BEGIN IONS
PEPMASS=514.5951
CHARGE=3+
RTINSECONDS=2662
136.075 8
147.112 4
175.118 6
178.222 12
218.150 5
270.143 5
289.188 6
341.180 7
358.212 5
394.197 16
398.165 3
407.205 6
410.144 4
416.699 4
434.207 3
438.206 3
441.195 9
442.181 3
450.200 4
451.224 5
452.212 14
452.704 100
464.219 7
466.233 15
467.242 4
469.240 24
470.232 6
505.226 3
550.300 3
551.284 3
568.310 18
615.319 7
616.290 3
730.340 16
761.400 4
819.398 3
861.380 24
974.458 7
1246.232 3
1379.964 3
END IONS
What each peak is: {"y1 +K": 147.112, "y2 +A": 218.150, "y3 +A": 289.188, "y5 +YY": 615.319, "y6 +D": 730.340, "y7 +M": 861.380, "y8 +L": 974.458, "b3 +PAT": 270.143, "b4 +A": 341.180, "b5 +Q": 469.240, "b6 +V": 568.310, "b5-H2O": 451.224, "b5-NH3": 452.212, "b6-H2O": 550.300, "b6-NH3": 551.284, "immonium Y": 136.075}
Match: PATAQVLMDYYAAK [almost certain]
Molecular formula: C70H108N16O21S
Calculated mass: 1540.7596 Da
Bond coverage: 10 of 13
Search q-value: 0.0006

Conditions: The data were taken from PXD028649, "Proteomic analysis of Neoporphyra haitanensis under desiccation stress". The sample is from Pyropia haitanensis. Conditions of this sample: material: thalli; treatment: desiccation to 5% relative water content. Digestion protease: trypsin. Instrument and fragmentation method: Orbitrap Fusion Lumos, HCD.